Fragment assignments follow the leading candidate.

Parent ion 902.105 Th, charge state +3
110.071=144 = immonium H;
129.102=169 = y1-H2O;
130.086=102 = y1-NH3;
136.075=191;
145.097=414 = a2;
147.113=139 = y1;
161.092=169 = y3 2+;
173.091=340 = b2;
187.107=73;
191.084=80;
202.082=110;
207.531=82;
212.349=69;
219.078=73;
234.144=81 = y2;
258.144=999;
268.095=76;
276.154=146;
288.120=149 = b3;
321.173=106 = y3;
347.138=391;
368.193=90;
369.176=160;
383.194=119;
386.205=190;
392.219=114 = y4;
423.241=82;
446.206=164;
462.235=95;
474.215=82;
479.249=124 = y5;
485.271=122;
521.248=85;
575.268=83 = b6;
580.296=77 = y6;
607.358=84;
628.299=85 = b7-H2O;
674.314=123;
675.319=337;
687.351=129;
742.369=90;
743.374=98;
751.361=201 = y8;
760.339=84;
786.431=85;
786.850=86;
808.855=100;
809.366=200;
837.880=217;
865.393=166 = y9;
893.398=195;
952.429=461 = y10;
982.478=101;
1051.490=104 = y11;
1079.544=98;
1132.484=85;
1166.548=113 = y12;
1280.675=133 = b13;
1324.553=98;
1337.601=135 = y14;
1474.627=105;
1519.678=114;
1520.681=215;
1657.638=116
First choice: TADSTVALVHSVVSNGDVSNGNTSASSK - near certain
Elemental formula: C109H182N34O46; Bond coverage: 16 of 27; Observed mass: 2703.293 Da; Order not shown by the fragments: T1-A2, S4-V6, A7-V13, N15-G16, G21-N22

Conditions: Species of origin: Arabidopsis thaliana. Experimental condition: genotype: PRR9:PRR9-GFP transgenic; material: seedlings; treatment: blue light 40 µmol m-2 s-1; time: 5 h blue light from ZT0 (ZT5); medium: MS medium with 3% sucrose; extract: GFP-Trap immunoprecipitation of PRR9-GFP, on-bead trypsin digest. The protease here was trypsin. Fragmentation was carried out by HCD, with Orbitrap Fusion Lumos as the instrument.